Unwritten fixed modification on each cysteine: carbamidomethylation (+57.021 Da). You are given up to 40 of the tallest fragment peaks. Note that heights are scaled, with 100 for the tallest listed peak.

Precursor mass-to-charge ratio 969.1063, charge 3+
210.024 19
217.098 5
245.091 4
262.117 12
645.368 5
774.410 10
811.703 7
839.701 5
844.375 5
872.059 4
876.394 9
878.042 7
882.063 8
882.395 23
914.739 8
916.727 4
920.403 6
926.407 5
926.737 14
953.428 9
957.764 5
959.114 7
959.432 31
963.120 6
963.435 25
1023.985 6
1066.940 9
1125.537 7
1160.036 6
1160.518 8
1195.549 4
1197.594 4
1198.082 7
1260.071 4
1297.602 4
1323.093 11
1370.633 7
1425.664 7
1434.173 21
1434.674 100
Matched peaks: 645.37 [y5], 774.41 [y6], 1160.04 [y19^2], 882.06 [y22^3], 262.12 [b2], 1160.52 [y9-17], 1370.63 [y23-18^2], 245.09 [b2-17], 963.44 [precursor-17^3], 882.40 [y22^3+i]
Proposed sequence: FNPDIFSPGVRFPESCQDEVRDQK with a potassium ion in place of a proton (+37.956 Da); the site is not settled (uncertain)
Measured neutral mass: 2904.297 Da

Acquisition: The study covers Homo sapiens and Mus musculus. Digested with trypsin. What were the spectra measured on? Q Exactive.